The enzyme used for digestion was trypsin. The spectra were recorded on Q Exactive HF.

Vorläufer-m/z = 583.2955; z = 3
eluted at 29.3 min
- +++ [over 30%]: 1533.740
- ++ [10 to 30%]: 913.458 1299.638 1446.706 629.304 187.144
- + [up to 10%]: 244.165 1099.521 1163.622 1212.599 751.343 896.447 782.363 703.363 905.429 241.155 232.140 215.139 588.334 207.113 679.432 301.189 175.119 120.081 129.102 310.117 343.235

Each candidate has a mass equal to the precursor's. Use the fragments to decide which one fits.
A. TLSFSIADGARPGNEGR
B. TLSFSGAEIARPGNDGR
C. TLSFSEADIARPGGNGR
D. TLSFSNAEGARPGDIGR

The answer is TLSFSIADGARPGNEGR, option A.

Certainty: confident, 99%
Interpreted peaks:
120.081 → F immonium
175.119 → y1
187.144 → a2
215.139 → b2
232.140 → y2
629.304 → y6
913.458 → y9
1099.521 → y11
1212.599 → y12
1299.638 → y13
1446.706 → y14
1533.740 → y15